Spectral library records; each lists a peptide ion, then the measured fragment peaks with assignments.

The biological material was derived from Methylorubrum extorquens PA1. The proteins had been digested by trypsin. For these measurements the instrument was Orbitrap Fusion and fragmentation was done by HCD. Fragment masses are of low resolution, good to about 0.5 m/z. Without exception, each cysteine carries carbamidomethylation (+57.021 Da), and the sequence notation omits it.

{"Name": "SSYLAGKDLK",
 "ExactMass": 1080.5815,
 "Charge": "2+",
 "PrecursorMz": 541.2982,
 "peakList": [[129.23, 98, "y1-H2O"], [136.16, 73, "Y immonium"], [147.16, 35, "y1 or a2"], [175.17, 45, "b2"], [200.27, 90], [242.21, 24, "y2-H2O"], [260.21, 100, "y2"], [319.14, 41], [320.07, 66, "b3-H2O"], [321.14, 21], [338.07, 53, "b3"], [356.31, 21], [375.23, 23, "y3"], [377.03, 22], [432.96, 23], [445.09, 36], [454.30, 59, "y8²⁺"], [467.53, 28], [477.22, 26], [485.28, 33], [488.28, 25], [497.80, 21, "y9²⁺"], [503.53, 23, "y4"], [513.43, 31], [514.55, 31], [532.24, 28, "precursor-H2O²⁺"], [536.41, 25], [560.31, 76, "y5"], [618.66, 21], [624.03, 20], [631.44, 90, "y6"], [632.49, 29, "y6 iso1"], [647.25, 32], [674.47, 37], [709.24, 22], [712.34, 28], [718.13, 51], [744.61, 68, "y7"], [822.55, 57, "b8"], [854.41, 21]]}
Estimated probability: 99%

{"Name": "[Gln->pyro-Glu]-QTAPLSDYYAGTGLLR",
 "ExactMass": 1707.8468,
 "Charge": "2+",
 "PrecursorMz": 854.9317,
 "peakList": [[136.09, 18, "Y immonium"], [175.09, 21, "y1"], [183.18, 46], [201.23, 21], [211.17, 23], [288.13, 36, "y2"], [298.21, 29], [353.23, 23, "a4"], [381.27, 65, "b4"], [413.25, 66], [444.74, 13], [458.29, 41, "y4"], [466.27, 44, "a5"], [494.25, 47, "b5"], [534.32, 12], [548.30, 12], [576.29, 13], [581.35, 12, "b6"], [616.34, 96, "y6"], [617.27, 29, "y6 iso1"], [669.65, 14], [687.39, 70, "y7"], [688.38, 19, "y7 iso1"], [704.61, 51], [713.56, 49, "y13²⁺"], [724.29, 11], [739.60, 16], [749.11, 18, "y14²⁺"], [831.66, 21], [850.57, 100, "y8"], [851.39, 29, "y8 iso1"], [904.11, 11], [973.41, 16], [1013.59, 60, "y9"], [1014.58, 23, "y9 iso1"], [1046.62, 23], [1128.64, 27, "y10"], [1215.70, 79, "y11"], [1216.63, 40, "y11 iso1"], [1328.83, 14, "y12"]]}
Estimated probability: 99%